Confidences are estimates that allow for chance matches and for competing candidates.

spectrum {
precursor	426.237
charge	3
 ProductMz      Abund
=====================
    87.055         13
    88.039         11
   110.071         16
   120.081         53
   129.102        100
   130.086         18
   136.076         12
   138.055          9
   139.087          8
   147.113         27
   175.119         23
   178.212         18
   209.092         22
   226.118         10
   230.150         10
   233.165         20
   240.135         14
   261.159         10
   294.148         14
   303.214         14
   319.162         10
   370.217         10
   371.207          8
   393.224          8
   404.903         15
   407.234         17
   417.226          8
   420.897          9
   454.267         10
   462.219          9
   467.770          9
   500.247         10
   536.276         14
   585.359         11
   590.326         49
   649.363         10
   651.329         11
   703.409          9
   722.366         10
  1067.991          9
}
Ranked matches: {"NKQEKLELM[Oxidation]K": "confident, 99%"}
PTMs: oxidation on M9
Chemical formula: C54H97N15O18S
Theoretical neutral mass: 1275.6857 Da
Share of listed intensity explained: 41%
Precursor neutral mass: 1275.689 Da
Stretches of unproven order: N1-Q3
Peak identities:
- 129.102: y1-H2O
- 147.113: y1
- 130.086: y1-NH3
- 407.234: y3
- 404.903: precursor-CH4SO+++
- 536.276: y4
- 294.148: y2
- 87.055: a1
- 585.359: y5-CH4SO
- 226.118: b2-NH3
- 649.363: y5
- 500.247: b4
- 230.150: y2-CH4SO
- 371.207: b3

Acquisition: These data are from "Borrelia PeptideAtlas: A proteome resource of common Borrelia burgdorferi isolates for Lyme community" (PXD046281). organism=Borreliella burgdorferi. Sample conditions: run type: fraction series; strain: B31-5A4; extract: total proteome, high pH reversed-phase fractionation; fraction: fraction 2.